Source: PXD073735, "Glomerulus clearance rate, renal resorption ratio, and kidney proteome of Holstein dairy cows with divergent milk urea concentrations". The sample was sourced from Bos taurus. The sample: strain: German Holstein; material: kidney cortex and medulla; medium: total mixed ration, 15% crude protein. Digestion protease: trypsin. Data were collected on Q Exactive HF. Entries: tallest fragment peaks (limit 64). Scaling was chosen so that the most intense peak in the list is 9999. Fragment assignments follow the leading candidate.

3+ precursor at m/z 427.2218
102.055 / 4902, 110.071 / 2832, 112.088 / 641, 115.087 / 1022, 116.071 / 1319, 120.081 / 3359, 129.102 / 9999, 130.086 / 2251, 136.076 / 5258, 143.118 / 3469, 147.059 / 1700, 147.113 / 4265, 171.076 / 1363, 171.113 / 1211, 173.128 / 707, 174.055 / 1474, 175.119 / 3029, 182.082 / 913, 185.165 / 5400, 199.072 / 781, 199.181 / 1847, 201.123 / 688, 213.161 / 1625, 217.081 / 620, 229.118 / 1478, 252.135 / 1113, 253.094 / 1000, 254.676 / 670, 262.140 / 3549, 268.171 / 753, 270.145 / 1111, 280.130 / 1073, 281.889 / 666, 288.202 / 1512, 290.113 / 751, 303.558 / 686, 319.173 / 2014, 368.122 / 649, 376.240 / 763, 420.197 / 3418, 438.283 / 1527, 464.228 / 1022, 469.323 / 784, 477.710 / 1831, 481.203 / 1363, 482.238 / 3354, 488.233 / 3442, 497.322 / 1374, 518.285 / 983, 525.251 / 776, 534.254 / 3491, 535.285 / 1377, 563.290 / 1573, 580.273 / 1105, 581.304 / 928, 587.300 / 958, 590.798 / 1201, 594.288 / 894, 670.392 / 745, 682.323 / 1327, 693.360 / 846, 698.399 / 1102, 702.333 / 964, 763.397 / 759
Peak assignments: 129.102 (y1-18) | 185.165 (a2) | 102.055 (imm E) | 147.113 (y1) | 262.140 (y2) | 534.254 (y9^2) | 488.233 (y4) | 420.197 (y7^2) | 110.071 (imm H) | 130.086 (y1-17) | 477.710 (y8^2) | 213.161 (b2) | 481.203 (internal LDHD) | 590.798 (y10^2) | 702.333 (y6) | 587.300 (y5) | 693.360 (b6) | 525.251 (y9-18^2) | 368.122 (internal DHD)
Peptide candidates:
1. VLLDHDVPEDK	99%
Chemical formula: C56H90N14O20
Calculated monoisotopic mass: 1278.6456 Da
Bond coverage: 9 of 10
Organism: Bos taurus
Stretches of unproven order: P8-E9